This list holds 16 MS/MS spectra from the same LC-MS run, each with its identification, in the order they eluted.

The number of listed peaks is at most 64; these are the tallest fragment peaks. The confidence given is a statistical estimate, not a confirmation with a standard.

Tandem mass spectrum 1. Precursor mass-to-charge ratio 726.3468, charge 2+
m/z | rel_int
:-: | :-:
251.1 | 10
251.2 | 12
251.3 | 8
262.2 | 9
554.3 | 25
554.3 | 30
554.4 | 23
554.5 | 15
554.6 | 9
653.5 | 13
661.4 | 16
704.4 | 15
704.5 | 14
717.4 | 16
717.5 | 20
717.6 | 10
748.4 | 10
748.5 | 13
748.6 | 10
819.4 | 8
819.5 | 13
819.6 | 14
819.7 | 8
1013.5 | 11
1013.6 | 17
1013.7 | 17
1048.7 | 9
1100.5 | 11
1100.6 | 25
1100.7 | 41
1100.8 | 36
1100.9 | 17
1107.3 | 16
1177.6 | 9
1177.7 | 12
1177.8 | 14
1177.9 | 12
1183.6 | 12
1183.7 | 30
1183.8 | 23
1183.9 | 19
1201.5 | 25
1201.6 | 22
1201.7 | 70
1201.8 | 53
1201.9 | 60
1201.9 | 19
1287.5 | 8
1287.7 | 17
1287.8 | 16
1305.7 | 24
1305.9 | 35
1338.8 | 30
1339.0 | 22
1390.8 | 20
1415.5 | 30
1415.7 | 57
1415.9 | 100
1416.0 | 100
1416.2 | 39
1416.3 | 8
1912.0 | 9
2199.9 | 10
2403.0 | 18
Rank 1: IHTSGHASQEEQK, probable, 90%
Peaks accounted for: b(2) 251.2, b(12)++ 653.5, y(5) 661.4, b(7) 704.4, precursor-H2O++ 717.5, y(6) 748.5, y(7) 819.6, y(9) 1013.7, b(10) 1048.7, y(10) 1100.7, b(11) 1177.8, y(11)-H2O 1183.8, y(11) 1201.7, b(12)-H2O 1287.7, b(12) 1305.9, y(12) 1338.8

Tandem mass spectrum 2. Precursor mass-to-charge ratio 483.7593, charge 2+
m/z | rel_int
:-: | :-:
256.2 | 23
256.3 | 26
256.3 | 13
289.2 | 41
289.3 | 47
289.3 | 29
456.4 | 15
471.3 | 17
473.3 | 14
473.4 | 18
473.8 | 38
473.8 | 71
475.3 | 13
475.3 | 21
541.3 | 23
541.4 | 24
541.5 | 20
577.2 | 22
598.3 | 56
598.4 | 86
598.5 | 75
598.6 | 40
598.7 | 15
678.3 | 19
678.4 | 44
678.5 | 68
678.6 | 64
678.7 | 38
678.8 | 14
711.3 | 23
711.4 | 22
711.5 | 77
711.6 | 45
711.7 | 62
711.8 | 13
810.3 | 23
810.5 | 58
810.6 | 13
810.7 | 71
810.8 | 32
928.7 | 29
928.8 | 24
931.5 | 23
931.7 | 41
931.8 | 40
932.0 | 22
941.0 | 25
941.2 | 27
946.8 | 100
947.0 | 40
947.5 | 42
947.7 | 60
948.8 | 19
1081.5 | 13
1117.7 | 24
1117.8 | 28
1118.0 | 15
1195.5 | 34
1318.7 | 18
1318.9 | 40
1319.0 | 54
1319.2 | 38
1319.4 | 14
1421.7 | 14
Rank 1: GVVIGHDNR, probable, 90%
Peaks accounted for: b(3) 256.3, y(2) 289.3, y(4) 541.4, y(5) 598.4, b(7) 678.5, y(6) 711.5, y(7) 810.7

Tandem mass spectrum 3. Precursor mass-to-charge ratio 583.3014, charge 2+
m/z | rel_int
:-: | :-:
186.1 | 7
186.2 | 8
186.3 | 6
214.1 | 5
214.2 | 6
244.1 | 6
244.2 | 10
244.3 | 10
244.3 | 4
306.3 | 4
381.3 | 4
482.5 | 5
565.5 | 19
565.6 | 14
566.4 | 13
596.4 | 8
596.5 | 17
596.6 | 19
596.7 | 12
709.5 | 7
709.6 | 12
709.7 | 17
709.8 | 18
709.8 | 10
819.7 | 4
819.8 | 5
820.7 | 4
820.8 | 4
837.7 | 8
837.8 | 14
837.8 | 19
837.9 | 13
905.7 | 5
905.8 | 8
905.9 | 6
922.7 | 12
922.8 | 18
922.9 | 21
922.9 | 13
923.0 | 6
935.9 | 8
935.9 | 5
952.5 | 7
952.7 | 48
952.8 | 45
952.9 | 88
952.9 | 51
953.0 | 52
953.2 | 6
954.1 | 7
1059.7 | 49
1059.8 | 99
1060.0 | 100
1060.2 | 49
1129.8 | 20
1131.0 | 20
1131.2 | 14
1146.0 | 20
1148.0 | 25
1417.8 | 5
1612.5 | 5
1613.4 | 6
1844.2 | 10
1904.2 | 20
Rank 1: NVDQINTHPK, probable, 90%
Peaks accounted for: a(2) 186.3, b(2) 214.2, y(2) 244.2, y(3) 381.3, y(4) 482.5, y(5) 596.6, y(6) 709.8, y(7)-H2O 819.8, y(7) 837.8, b(8)-NH3 905.8, b(8) 922.9, y(8)-NH3 935.9, y(8) 952.9

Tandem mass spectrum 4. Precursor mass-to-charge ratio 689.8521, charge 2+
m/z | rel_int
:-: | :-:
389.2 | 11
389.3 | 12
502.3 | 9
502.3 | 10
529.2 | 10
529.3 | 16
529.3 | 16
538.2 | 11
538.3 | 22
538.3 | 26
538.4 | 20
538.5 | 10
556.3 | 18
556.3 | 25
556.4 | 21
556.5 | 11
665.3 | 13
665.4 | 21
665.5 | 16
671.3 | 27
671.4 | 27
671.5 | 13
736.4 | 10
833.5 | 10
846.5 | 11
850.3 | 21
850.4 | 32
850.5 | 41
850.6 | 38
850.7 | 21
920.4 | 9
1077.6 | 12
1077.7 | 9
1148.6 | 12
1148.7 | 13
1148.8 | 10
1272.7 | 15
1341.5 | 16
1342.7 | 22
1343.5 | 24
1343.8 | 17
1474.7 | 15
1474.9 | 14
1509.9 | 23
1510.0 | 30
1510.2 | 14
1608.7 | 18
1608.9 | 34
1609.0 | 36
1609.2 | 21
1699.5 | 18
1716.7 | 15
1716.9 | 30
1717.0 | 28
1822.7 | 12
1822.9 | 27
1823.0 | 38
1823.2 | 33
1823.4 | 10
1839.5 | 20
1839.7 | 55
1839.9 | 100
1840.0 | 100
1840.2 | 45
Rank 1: TEANINAYINQK, probable, 90%
Peaks accounted for: y(3) 389.3, y(4) 502.3, b(5) 529.3, y(5) 665.4, y(6) 736.4, y(7)-NH3 833.5, y(7) 850.5, y(9) 1077.6, y(10) 1148.7

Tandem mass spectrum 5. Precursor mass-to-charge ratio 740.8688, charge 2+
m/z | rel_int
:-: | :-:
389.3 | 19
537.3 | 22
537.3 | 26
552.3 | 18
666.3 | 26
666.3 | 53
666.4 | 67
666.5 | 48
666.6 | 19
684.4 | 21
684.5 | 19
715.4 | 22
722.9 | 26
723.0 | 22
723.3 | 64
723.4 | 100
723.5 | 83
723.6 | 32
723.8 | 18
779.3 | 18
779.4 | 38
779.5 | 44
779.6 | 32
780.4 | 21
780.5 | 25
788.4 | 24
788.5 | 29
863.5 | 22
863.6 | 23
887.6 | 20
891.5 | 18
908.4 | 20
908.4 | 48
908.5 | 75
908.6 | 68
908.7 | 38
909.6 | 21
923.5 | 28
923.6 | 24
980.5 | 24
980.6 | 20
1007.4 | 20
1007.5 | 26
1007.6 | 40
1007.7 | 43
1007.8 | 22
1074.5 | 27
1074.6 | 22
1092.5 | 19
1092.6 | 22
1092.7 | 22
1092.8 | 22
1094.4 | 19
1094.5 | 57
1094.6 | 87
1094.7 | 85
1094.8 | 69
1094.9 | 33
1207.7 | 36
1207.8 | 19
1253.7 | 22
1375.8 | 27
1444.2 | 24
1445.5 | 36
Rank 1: DGTISVELNYNQK, probable, 90%
Peaks accounted for: y(3) 389.3, y(4) 552.3, y(5) 666.4, b(7)-H2O 684.4, y(6) 779.5, y(7)-NH3 891.5, y(7) 908.5, y(8) 1007.7, b(10)-H2O 1074.5, b(10) 1092.7, y(9) 1094.6, y(10) 1207.7

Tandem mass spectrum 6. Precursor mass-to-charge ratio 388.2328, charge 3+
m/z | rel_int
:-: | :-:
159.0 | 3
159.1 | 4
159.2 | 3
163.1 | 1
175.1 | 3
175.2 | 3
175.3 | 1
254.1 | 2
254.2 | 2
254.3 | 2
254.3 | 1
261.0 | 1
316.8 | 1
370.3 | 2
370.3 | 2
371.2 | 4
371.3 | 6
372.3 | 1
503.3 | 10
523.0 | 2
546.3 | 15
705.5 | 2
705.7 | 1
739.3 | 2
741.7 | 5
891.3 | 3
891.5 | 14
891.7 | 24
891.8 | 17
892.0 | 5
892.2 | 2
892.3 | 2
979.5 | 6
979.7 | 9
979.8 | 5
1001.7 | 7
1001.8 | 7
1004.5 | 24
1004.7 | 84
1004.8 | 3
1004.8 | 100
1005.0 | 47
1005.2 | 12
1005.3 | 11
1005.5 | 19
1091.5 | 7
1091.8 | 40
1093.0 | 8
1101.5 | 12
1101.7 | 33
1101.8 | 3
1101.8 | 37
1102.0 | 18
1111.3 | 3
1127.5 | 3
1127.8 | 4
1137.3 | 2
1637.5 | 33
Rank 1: ASLLQIDKFK, probable, 85%
Peaks accounted for: b(2) 159.1, b(3)-H2O 254.2, b(7)++ 371.3, y(9)++ 546.3, b(7) 741.7, y(7) 891.7, y(8) 1004.8, y(9) 1091.8, y(9) isotope 1093.0

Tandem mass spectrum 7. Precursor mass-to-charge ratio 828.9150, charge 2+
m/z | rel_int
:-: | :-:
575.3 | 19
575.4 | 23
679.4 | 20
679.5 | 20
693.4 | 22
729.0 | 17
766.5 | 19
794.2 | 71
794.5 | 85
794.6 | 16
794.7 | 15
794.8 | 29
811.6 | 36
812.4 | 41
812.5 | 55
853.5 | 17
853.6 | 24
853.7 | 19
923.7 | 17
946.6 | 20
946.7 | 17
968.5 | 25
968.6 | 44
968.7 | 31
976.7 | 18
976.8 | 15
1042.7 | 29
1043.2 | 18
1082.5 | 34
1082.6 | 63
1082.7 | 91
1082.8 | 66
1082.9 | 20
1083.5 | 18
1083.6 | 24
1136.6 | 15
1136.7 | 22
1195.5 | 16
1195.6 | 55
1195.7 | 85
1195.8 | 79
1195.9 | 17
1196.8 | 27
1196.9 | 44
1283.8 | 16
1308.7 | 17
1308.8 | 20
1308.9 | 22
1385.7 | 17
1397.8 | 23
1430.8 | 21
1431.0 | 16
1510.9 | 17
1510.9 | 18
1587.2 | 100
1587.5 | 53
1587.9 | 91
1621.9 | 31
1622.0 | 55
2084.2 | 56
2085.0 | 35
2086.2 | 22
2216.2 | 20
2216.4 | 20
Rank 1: SNFILNDSSNSAFIK, probable, 90%
Peaks accounted for: b(5) 575.4, y(6) 679.4, y(7) 766.5, y(8) 853.6, y(9) 968.6, y(10) 1082.7, y(11) 1195.7, y(12) 1308.9, b(13) 1397.8, b(14) 1510.9

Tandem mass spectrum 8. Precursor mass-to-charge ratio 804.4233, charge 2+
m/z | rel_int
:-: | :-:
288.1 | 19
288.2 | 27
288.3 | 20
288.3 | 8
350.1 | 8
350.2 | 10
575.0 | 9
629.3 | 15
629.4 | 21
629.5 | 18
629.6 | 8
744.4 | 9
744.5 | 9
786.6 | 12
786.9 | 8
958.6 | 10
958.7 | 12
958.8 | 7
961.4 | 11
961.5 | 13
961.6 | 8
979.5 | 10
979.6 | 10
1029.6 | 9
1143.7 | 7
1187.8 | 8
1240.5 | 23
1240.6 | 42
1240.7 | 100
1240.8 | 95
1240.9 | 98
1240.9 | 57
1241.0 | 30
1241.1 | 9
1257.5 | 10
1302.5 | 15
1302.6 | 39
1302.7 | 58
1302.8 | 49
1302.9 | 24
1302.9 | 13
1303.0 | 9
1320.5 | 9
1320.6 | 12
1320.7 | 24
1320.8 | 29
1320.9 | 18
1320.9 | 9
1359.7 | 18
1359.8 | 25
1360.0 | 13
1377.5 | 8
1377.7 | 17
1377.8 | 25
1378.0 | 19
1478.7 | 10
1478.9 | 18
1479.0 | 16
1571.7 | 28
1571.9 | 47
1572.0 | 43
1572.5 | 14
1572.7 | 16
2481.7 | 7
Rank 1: ETHPNATIDLIDLR, confident, 99%
Peaks accounted for: y(2) 288.2, b(3)-H2O 350.2, y(5) 629.4, y(6) 744.4, y(8) 958.7, b(9)-H2O 961.5, b(9) 979.5, y(9) 1029.6, y(10) 1143.7, b(11)-H2O 1187.8, y(11) 1240.7, b(12)-H2O 1302.7, b(12) 1320.8, y(12)-H2O 1359.8, y(12) 1377.8, y(13) 1478.9

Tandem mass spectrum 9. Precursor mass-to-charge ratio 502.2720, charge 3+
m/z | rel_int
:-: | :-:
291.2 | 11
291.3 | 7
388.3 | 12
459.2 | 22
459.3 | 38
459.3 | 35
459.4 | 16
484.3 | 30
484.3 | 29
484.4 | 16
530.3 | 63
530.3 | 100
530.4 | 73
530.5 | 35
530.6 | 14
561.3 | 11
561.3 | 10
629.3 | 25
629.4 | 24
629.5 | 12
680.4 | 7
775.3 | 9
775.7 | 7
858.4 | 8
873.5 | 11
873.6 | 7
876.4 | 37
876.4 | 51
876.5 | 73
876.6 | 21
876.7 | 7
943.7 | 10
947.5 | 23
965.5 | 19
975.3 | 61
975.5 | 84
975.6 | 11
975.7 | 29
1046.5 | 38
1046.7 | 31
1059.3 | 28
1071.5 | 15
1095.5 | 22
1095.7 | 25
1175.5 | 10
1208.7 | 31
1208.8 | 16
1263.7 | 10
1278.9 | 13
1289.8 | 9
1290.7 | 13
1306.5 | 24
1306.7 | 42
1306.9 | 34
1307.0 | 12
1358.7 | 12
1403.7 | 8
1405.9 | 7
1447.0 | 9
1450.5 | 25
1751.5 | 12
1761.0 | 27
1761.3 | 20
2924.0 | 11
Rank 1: VVTNFADEVAAQLK, confident, 99%
Peaks accounted for: y(3) 388.3, y(4) 459.3, y(5) 530.3, b(5) 561.3, y(6) 629.3, b(8)-H2O 858.4, y(8) 873.5, b(8) 876.5, b(9) 975.5, b(10) 1046.5, y(12) 1306.7, b(13) 1358.7, y(13) 1405.9

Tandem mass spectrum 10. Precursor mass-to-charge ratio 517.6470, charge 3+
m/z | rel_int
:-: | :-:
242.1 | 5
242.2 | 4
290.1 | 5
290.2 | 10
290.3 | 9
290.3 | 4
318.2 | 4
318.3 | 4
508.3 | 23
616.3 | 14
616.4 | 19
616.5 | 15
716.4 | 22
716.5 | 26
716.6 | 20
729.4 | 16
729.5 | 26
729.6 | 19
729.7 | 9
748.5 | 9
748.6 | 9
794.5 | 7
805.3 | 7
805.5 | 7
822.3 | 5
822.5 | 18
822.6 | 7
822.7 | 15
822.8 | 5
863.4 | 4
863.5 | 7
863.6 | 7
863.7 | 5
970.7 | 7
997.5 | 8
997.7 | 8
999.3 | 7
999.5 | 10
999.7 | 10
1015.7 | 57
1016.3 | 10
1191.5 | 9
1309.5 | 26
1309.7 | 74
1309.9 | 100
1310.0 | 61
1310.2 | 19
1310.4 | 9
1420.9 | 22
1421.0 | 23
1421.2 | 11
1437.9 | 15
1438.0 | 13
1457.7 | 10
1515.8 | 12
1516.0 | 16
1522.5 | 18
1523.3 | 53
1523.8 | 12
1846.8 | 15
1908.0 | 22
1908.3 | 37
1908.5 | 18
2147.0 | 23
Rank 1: LQAKPANVLENILK, probable, 85%
Peaks accounted for: b(2) 242.1, y(5) 616.4, y(6) 729.5, b(8)-NH3 805.5, b(8) 822.5, y(12) 1309.9, y(13)-NH3 1420.9, y(13) 1437.9

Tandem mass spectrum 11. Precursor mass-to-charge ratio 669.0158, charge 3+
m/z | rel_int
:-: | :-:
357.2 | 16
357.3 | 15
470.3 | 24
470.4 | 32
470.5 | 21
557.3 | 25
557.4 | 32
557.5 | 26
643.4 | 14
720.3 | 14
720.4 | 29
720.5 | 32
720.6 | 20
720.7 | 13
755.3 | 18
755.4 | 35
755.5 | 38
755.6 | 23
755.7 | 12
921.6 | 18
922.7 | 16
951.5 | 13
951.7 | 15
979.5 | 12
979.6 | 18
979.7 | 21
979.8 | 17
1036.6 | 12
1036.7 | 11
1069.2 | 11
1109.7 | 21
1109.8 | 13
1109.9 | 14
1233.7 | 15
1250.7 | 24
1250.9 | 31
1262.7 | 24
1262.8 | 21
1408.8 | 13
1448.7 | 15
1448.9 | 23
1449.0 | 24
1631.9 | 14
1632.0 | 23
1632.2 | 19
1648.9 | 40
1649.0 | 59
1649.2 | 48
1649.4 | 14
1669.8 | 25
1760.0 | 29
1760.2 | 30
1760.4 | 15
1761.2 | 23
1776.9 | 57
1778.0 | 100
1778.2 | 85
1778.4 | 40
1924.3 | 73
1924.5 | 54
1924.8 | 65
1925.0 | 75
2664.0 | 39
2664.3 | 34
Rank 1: NIEPGMITIDSNYSPIIK, probable, 90%
Peaks accounted for: b(3) 357.2, y(4) 470.4, y(5) 557.4, b(12)++ 643.4, y(6) 720.5, b(7) 755.5, y(8) 921.6, b(9)-H2O 951.7, y(9) 1036.6, y(11)-NH3 1233.7, y(11) 1250.9, b(13) 1449.0, y(15)-NH3 1632.0, y(15) 1649.0, y(16)-H2O 1760.0, y(16) 1778.0

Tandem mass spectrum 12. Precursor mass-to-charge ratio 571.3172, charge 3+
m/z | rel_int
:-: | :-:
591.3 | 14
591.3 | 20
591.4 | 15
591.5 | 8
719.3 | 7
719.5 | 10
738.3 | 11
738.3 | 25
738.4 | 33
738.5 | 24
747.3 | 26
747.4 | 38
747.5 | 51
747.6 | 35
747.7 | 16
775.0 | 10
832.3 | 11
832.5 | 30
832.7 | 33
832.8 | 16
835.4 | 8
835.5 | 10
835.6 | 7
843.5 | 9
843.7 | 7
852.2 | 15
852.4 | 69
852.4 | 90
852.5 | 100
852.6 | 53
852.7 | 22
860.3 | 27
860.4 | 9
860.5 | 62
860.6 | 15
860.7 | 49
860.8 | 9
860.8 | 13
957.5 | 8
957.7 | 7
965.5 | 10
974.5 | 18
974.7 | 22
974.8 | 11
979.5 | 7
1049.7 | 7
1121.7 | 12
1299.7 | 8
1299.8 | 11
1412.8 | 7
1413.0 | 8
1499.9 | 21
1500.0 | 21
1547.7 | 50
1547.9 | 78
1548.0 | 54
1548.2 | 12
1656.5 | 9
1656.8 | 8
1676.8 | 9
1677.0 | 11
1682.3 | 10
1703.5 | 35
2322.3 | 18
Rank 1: VIGHLNILNFTDVEK, probable, 90%
Peaks accounted for: y(5) 591.3, b(13)++ 719.3, y(6) 738.4, b(7) 747.5, y(7)-NH3 835.5, b(8)-NH3 843.7, y(7) 852.5, b(8) 860.5, b(9)-NH3 957.7, y(8) 965.5, b(9) 974.7, b(10) 1121.7, y(13) 1500.0, b(14)-H2O 1547.9

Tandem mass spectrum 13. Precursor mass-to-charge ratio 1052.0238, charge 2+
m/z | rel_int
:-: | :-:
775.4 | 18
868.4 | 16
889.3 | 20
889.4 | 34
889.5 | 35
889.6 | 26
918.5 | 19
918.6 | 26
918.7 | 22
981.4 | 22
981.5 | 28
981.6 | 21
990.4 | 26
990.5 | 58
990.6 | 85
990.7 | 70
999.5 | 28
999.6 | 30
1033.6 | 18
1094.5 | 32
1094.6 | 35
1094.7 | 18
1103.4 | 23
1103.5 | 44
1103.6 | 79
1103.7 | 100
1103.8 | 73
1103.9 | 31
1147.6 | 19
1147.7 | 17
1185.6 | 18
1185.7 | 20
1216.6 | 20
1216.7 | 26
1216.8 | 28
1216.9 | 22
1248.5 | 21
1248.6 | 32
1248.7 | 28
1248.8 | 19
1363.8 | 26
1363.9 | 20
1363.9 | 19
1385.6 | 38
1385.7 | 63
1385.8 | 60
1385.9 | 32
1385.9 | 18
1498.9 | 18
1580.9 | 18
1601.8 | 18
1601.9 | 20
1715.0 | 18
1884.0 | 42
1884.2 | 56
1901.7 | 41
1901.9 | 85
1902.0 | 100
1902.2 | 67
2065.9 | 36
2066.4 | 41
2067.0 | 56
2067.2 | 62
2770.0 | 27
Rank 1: TLLYNIHTNDWDDELLK, probable, 90%
Peaks accounted for: y(7) 918.6, y(8) 1033.6, y(9) 1147.6, b(10) 1185.7, y(10) 1248.6, y(11) 1385.7, y(12) 1498.9, b(13) 1601.9

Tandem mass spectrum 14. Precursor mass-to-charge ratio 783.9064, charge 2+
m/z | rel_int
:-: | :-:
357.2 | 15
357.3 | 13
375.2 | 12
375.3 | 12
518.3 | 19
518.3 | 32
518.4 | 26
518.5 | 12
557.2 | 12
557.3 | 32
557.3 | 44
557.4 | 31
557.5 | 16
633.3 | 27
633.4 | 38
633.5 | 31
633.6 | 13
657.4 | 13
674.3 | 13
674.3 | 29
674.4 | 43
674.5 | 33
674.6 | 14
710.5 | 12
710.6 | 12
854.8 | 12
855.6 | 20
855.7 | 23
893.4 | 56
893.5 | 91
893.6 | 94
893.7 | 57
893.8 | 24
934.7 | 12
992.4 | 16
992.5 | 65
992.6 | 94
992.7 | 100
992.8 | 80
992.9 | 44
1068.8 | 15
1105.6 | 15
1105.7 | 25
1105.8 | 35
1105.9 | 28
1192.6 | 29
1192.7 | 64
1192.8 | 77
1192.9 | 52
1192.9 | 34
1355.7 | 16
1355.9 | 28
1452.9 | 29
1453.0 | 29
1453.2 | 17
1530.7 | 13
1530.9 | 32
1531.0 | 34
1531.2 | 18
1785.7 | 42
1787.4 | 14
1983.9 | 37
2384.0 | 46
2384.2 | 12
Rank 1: NPYSIVLFDEIEK, probable, 90%
Peaks accounted for: b(3)-H2O 357.2, b(3) 375.2, y(4) 518.3, b(5)-H2O 557.3, y(5) 633.4, b(6)-NH3 657.4, b(6) 674.4, y(7) 893.6, b(8) 934.7, y(8) 992.7, y(9) 1105.8, y(10) 1192.8, y(11) 1355.9, y(12) 1452.9

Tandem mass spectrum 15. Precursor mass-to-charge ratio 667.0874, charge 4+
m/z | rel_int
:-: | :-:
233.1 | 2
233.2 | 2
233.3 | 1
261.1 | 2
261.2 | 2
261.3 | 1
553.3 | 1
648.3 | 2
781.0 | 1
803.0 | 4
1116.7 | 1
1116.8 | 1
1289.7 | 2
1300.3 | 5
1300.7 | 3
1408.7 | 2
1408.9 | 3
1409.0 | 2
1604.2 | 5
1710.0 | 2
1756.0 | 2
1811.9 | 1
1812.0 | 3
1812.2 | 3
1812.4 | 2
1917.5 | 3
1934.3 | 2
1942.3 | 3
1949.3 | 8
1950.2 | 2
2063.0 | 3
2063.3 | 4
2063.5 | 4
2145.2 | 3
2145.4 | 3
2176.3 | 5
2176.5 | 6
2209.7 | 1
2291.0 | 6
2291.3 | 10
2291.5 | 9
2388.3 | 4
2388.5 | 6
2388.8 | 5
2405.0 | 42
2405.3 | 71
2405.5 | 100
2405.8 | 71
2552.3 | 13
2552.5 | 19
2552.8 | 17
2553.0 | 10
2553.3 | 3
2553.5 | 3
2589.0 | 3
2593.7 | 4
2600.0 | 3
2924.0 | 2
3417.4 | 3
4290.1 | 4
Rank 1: LFNDLLGHAYIDSNLFVDKNDNK, probable, 90%
Peaks accounted for: a(2) 233.3, y(12) 1408.9, y(15) 1756.0, y(18) 2063.3, y(20) 2291.3, y(21) or b(21) 2405.0, y(22) 2552.5

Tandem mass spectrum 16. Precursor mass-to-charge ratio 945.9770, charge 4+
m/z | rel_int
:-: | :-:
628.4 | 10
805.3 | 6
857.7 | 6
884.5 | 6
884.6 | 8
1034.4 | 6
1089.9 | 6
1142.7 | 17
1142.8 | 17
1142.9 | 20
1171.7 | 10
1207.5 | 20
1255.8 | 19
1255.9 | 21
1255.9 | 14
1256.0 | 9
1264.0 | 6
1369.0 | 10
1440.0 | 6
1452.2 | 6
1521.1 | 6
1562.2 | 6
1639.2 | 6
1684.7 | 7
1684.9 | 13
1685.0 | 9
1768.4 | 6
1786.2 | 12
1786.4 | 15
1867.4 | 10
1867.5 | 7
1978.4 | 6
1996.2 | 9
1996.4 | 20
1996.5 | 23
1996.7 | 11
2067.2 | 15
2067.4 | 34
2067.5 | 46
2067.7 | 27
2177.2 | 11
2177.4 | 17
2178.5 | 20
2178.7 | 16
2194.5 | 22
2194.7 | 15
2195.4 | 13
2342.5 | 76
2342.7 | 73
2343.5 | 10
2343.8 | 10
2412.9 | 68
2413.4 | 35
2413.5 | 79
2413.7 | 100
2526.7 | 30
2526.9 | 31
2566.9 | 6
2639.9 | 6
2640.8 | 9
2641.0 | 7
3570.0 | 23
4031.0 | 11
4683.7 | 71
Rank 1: KEENQIDVDALIAFQAEVEHEQELKDQEELLK, probable, 90%
Peaks accounted for: b(11)++ 628.4, y(20)+++ 805.3, b(7) 857.7, y(17)++ 1034.4, b(10) 1142.9, y(19)++ 1171.7, y(20)++ 1207.5, b(11) 1255.9, y(21)++ 1264.0, b(12) 1369.0, b(13) 1440.0, y(13) 1639.2, b(16) 1786.4, y(15) 1867.4, y(16)-H2O 1978.4, y(16) 1996.4, y(17) 2067.4, y(18)-H2O 2177.4, y(18)-H2O isotope 2178.5, y(19) 2342.5, y(20) 2413.5, y(21) 2526.7

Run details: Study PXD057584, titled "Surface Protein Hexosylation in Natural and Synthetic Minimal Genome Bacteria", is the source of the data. Species in the dataset: Mycoplasmoides genitalium G37 and Mycoplasma mycoides subsp. capri str. GM12. The study tests whether the surface protein hexosylation system, which uses hexoses cleaved from exogenous oligosaccharides, is conserved in minimal-genome mycoplasmas, including the synthetic minimal bacterium JCVI-Syn3A. Membrane-enriched proteins were digested and analysed by LC-MS/MS to find hexosylated peptides and sites. The sample: strain: JCVI-Syn3A; material: membrane-enriched cell fraction; genotype: synthetic minimal genome; medium: SP4 medium with 3 mg/mL maltose; time: stationary phase; extract: trypsin/Lys-C digest, C18 cleanup. Proteolysis: trypsin. Acquisition was done on LTQ Orbitrap Velos Pro. Low-resolution MS/MS; allow 0.5 m/z on fragment masses.